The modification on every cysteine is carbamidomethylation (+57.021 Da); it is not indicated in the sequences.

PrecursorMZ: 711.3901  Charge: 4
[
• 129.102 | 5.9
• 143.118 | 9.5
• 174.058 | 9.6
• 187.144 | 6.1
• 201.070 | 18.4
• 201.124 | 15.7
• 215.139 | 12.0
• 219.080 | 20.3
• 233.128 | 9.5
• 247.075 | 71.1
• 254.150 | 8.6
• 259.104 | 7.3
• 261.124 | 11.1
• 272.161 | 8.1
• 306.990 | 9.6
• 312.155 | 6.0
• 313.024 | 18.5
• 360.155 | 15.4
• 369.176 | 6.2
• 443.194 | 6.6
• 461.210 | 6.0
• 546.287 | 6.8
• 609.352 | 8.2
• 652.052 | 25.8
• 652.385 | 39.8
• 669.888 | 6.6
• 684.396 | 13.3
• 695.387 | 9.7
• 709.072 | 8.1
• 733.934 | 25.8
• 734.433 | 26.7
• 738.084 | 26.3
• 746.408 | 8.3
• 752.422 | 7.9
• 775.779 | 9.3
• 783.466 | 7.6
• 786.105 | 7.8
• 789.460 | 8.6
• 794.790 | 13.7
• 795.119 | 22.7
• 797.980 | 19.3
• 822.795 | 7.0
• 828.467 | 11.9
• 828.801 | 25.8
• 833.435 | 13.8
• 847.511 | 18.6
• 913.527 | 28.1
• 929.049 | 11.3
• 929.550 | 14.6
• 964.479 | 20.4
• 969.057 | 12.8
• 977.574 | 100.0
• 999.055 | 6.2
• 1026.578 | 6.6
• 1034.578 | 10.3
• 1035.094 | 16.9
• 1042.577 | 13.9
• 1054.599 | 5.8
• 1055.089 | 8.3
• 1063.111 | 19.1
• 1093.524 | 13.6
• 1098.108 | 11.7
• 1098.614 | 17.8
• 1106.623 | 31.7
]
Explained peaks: y11++ = 684.40, y12++ +V = 733.93, y13++ +K = 797.98, y14++ +V = 847.51, y15++ +Y = 929.05, y16++ +P = 977.57, y16+++ = 652.05, y18++ +GN = 1063.11, y18+++ = 709.07, y19++ +S = 1106.62, y19+++ = 738.08, y20+++ +L = 775.78, y21+++ +G = 794.79, y22+++ +T = 828.47, b2 +MD = 247.08, b3 +I = 360.16, b4 +T = 461.21, y1-H2O = 129.10, y2-NH3 = 201.12, y13-NH3++ = 789.46, y16-NH3++ = 969.06, y18-NH3++ = 1054.60, y19-NH3++ = 1098.11, b4-H2O = 443.19, a2 = 219.08, int IT-CO = 187.14, int IT = 215.14, int PY-CO = 233.13, int ITG-H2O = 254.15, int SGN = 259.10, int PY = 261.12, int ITG = 272.16, y16+++ isotope = 652.39, y12++ isotope = 734.43, y21+++ isotope = 795.12, y22+++ isotope = 828.80, y15++ isotope = 929.55, y19-NH3++ isotope = 1098.61
Leading candidate: MDITGLSGNPYVKVNVYYGRKRIAK [very strong, 99%]
Chemical formula: C128H208N36O35S
Precursor error: -0.4 ppm
Intensity explained: 72%
Cleavages seen: 12 of 24
Protein match: Synaptotagmin-11 (SYT11, Q9BT88)
Protein positions: 321-345
Observed mass: 2841.531 Da

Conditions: Biological source: Homo sapiens. The digest was prepared with trypsin. Ions fragmented via HCD.